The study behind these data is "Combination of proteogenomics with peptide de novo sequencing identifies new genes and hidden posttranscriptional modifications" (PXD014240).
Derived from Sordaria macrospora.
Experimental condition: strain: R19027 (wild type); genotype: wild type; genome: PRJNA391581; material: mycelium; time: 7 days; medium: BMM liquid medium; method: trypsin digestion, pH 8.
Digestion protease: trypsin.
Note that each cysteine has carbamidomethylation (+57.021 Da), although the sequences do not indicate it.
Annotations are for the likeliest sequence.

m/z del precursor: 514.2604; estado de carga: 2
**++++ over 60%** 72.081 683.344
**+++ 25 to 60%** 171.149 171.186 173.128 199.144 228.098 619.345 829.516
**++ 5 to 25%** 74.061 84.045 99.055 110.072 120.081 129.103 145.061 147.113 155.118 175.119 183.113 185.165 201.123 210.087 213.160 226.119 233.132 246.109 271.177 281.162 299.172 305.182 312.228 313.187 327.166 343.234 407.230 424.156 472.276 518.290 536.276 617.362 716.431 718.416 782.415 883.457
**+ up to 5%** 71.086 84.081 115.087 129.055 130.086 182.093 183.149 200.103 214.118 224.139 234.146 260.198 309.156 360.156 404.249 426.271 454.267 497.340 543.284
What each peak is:
683.344	y(5)+
72.081	imm. V
619.345	y(5)-CH4SO+
228.098	b(3)-H2O+
782.415	y(6)+
536.276	y(4)+
74.061	imm. T
84.045	imm. E-H2O
718.416	y(6)-CH4SO+
424.156	int(FEM[Oxidation])
120.081	imm. F
147.113	y(1)+
407.230	y(3)+
129.103	y(1)-H2O+
327.166	b(4)-H2O+
246.109	b(3)+
472.276	y(4)-CH4SO+
343.234	y(3)-CH4SO+
145.061	b(2)+
883.457	y(7)+
260.198	y(2)+
84.081	imm. K-NH3
130.086	y(1)-NH3+
Proposed peptide: GSTVFEM[Oxidation]IK
Match probability: 0.99
Calculated mass: 1026.5056 Da; Error: +0.6 ppm; Explained intensity: 49%; Backbone bonds with an ion: 7 of 8; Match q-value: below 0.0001; Source protein: UDP-glucose 4-epimerase (SMACR_01166, A0A8S8ZHJ5); Residues: 285-293; Protein's organism: Sordaria macrospora; Neutral mass: 1026.506 Da; Order taken from the database: G1-S2
Looks chimeric with: VVLVVNVASK [z=2] - b(2)+ 199.144, y(2)+ 234.146, y(3)+ 305.182, b(3)+ 312.228, y(4)+ 404.249, y(6)+ 617.362, y(7)+ 716.431, y(8)+ 829.516